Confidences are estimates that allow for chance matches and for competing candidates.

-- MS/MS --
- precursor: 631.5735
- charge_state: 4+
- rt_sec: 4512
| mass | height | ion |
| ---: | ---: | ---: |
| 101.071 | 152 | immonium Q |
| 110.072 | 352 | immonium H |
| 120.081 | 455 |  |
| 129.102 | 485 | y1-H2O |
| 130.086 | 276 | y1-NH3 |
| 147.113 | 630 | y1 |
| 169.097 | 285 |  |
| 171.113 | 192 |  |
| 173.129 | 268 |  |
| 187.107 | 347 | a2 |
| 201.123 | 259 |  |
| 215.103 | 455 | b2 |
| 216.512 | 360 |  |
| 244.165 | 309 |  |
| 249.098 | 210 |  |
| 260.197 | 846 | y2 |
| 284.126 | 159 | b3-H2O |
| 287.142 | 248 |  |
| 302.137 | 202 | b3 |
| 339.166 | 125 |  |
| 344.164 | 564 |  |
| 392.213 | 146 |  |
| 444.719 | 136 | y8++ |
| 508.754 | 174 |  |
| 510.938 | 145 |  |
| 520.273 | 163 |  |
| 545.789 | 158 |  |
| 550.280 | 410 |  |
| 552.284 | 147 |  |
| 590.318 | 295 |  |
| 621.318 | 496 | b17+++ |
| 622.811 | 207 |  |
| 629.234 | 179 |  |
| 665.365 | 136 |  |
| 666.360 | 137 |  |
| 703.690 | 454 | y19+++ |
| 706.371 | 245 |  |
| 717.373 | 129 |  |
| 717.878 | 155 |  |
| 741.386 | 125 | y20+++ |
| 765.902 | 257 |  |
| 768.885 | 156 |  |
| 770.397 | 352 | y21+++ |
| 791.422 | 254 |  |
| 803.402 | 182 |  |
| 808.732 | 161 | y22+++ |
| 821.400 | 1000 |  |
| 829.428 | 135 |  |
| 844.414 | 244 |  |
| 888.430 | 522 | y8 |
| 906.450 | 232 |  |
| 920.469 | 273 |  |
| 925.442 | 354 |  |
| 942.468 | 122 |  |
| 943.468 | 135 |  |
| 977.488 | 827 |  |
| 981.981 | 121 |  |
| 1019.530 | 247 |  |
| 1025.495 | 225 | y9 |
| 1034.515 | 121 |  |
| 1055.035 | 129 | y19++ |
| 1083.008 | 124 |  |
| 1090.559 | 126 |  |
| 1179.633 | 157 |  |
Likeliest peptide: VN(deam)SLGETAQRLIQSHPESAEDLK (90%)
PTMs: deamidation on N2
Molecular formula: C106H175N31O40
Calculated mass: 2522.2613 Da
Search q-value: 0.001
Protein: Spectrin alpha chain, non-erythrocytic 1 (Sptan1, P16546)
Position in protein: 1289-1311
Species: Mus musculus
Measured neutral mass: 2522.265 Da

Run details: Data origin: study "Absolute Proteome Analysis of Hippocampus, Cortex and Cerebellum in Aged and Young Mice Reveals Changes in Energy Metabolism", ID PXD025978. Source organism: Mus musculus. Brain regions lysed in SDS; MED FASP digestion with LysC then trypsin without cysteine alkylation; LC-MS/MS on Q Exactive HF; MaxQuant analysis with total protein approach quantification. Experimental condition: strain: C57BL/10J; extract: SDS lysate, MED FASP LysC and trypsin digest. The digest was prepared with trypsin. Which instrument and fragmentation? Q Exactive HF and HCD.